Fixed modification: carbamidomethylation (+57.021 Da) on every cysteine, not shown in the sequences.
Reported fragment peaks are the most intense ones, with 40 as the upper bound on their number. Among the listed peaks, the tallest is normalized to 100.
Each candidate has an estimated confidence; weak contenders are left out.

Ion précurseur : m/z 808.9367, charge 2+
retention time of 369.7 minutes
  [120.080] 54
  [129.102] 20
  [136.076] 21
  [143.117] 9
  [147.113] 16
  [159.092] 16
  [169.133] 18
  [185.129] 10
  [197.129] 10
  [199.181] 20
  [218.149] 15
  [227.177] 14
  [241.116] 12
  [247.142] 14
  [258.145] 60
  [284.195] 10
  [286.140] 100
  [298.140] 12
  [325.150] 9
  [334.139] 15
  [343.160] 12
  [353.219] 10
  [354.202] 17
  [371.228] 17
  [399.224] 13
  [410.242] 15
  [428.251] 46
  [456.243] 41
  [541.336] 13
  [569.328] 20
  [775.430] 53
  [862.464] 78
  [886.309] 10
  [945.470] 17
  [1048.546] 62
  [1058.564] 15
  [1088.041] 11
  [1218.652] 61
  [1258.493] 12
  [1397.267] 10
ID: N(deam)GLLGLWSGTTANLAK (confidence 0.98)
Modifications: deamidation on N1
Elemental formula: C72H117N19O23
Calculated mass: 1615.8570 Da
Error: +1.2 ppm
Matched intensity: 69%
Bonds covered: 8 of 15
Protein: Solute carrier family 25 member 43 (TRIADDRAFT_36034, B3RW99)
Protein positions: 262-277
Neutral mass: 1615.859 Da
Order taken from the database: N1-L3, G9-L14
Identified fragments:
286.140	b3
862.464	y9
1048.546	y10
1218.652	y12
258.145	a3
775.430	y8
428.251	y4-NH3
456.243	b5
129.102	y1-H2O
569.328	b6
199.181	int LL-CO
371.228	a4
147.113	y1
159.092	imm W
218.149	y2
227.177	int LL
541.336	a6
399.224	b4
185.129	int LA
284.195	int GLL

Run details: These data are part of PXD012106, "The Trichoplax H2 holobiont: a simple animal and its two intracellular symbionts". The origin of the sample is Trichoplax sp. H2. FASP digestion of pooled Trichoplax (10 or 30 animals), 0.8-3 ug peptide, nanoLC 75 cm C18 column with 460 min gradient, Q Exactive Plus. Recorded for this sample: material: whole animals. The peptides come from proteins digested with trypsin. Fragmentation: HCD.